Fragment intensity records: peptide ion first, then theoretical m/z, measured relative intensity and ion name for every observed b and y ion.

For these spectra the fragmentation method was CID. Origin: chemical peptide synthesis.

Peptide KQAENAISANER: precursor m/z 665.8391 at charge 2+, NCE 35
257.161 79 b2
304.162 28 y2
321.664 2 b6²⁺
328.198 54 b3
345.182 2 y6²⁺
378.206 7 b7²⁺
418.204 150 y3
457.241 82 b4
489.242 210 y4
502.244 21 y9²⁺
514.262 36 b10²⁺
571.283 67 b5
576.274 999 y5
578.783 36 b11²⁺
601.792 330 y11²⁺
642.321 133 b6
689.358 628 y6
755.405 306 b7
760.395 355 y7
842.437 74 b8
874.438 548 y8
913.474 51 b9
1003.480 350 y9
1027.517 29 b10
1074.517 922 y10
1156.559 111 b11
1202.576 386 y11

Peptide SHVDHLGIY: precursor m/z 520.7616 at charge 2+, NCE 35
182.081 169 y1
220.100 1 b4²⁺
225.098 221 b2
288.630 7 b5²⁺
295.165 106 y2
324.167 80 b3
345.172 41 b6²⁺
352.187 25 y3
373.683 466 b7²⁺
430.225 999 b8²⁺
439.194 81 b4
465.271 122 y4
477.246 102 y8²⁺
576.253 138 b5
602.330 30 y5
689.337 177 b6
717.357 112 y6
746.358 278 b7
816.425 324 y7
859.442 272 b8
953.484 1 y8

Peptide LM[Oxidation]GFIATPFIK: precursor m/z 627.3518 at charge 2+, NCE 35
260.197 13 y2
261.127 137 b2
303.186 1 y5²⁺
318.148 72 b3
395.247 4 y7²⁺
407.265 9 y3
465.217 206 b4
497.292 2 y9²⁺
504.318 331 y4
570.810 124 y10²⁺
578.301 232 b5
605.366 285 y5
649.338 78 b6
676.403 672 y6
750.385 78 b7
789.487 593 y7
847.438 5 b8
936.555 84 y8
993.577 999 y9
994.507 394 b9
1107.591 54 b10
1140.612 13 y10

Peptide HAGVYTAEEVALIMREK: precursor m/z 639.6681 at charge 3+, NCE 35
183.100 14 b4²⁺
209.103 135 b2
266.125 31 b3
276.155 42 y2
282.152 44 y4²⁺
315.156 18 b6²⁺
350.674 44 b7²⁺
365.193 85 b4
395.236 47 y6²⁺
415.196 90 b8²⁺
430.755 77 y7²⁺
432.257 110 y3
479.717 53 b9²⁺
480.289 95 y8²⁺
528.257 95 b5
529.251 236 b10²⁺
563.297 332 y4
564.770 156 b11²⁺
609.332 84 y10²⁺
621.312 773 b12²⁺
629.304 32 b6
644.850 31 y11²⁺
676.381 270 y5
695.374 88 y12²⁺
700.341 114 b7
743.374 40 b14²⁺
776.906 247 y13²⁺
789.465 281 y6
821.424 194 b15²⁺
826.440 158 y14²⁺
829.384 149 b8
854.951 999 y15²⁺
860.502 268 y7
885.946 125 b16²⁺
890.469 532 y16²⁺
958.427 167 b9
959.571 143 y8
1057.495 47 b10
1088.613 48 y9
1128.532 81 b11
1217.656 9 y10
1241.616 37 b12
1354.700 15 b13
1389.741 8 y12

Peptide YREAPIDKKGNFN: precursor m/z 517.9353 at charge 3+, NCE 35
225.111 5 b3²⁺
260.629 68 b4²⁺
280.129 32 y2
290.148 1 y5²⁺
309.156 999 b5²⁺
320.172 87 b2
354.195 440 y6²⁺
365.698 196 b6²⁺
411.709 123 y7²⁺
423.211 140 b7²⁺
449.214 293 b3
451.194 61 y4
468.251 276 y8²⁺
487.259 42 b8²⁺
520.251 263 b4
551.306 98 b9²⁺
552.296 109 y10²⁺
579.289 148 y5
617.304 156 b5
636.838 300 b11²⁺
694.868 184 y12²⁺
707.383 72 y6
710.373 567 b12²⁺
730.388 262 b6
822.410 218 y7
845.415 589 b7
935.495 23 y8
973.510 30 b8
1032.547 1 y9
1101.605 1 b9
1232.627 1 y11

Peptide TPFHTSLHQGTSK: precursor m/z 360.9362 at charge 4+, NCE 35
117.576 1 y2²⁺
147.113 25 y1
168.100 2 y3²⁺
196.611 1 y4²⁺
199.108 90 b2
234.145 36 y2
257.477 8 y7³⁺
260.640 176 y5²⁺
286.487 11 y8³⁺
329.169 55 y6²⁺
335.193 21 y3
336.161 999 b6²⁺
350.510 205 b9³⁺
369.517 27 b10³⁺
385.711 58 y7²⁺
392.214 116 y4
392.703 116 b7²⁺
403.200 80 b11³⁺
429.227 137 y8²⁺
447.230 116 y12³⁺
461.233 132 b8²⁺
479.751 197 y9²⁺
483.235 60 b4
520.273 77 y5
525.262 4 b9²⁺
548.281 203 y10²⁺
553.773 16 b10²⁺
584.283 3 b5
604.296 18 b11²⁺
621.815 36 y11²⁺
657.331 10 y6
670.341 1 y12²⁺
671.315 1 b6
770.416 2 y7
784.399 12 b7
857.448 2 y8
958.495 1 y9

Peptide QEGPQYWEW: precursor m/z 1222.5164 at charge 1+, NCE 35
412.183 162 b4
520.219 44 y3
540.241 103 b5
683.282 135 y4
703.305 255 b6
811.341 20 y5
889.384 575 b7
908.394 394 y6
965.415 916 y7
1018.427 999 b8
1094.458 49 y8

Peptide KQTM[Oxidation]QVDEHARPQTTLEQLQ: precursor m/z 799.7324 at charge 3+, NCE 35
253.126 2 b4²⁺
257.161 3 b2
260.160 48 y2
317.155 1 b5²⁺
358.208 2 b3
388.219 20 y3
424.203 3 b7²⁺
505.244 8 b4
517.262 12 y4
557.253 22 b9²⁺
592.772 33 b10²⁺
607.330 5 y10²⁺
630.346 10 y5
633.302 5 b5
642.849 9 y11²⁺
670.822 214 b11²⁺
711.378 24 y12²⁺
719.349 9 b12²⁺
731.393 14 y6
732.371 14 b6
775.900 93 y13²⁺
783.378 115 b13²⁺
832.441 9 y7
833.902 25 b14²⁺
847.398 90 b7
882.947 4 y15²⁺
884.426 50 b15²⁺
940.968 213 b16²⁺
946.977 3 y16²⁺
960.500 5 y8
976.440 9 b8
1005.489 437 b17²⁺
1020.494 8 y17²⁺
1057.552 38 y9
1069.518 941 b18²⁺
1071.018 129 y18²⁺
1113.499 3 b9
1126.060 999 b19²⁺
1135.047 65 y19²⁺
1184.536 3 b10
1213.654 10 y10
1284.691 9 y11
1340.638 8 b11
1421.750 1 y12
1880.928 1 b16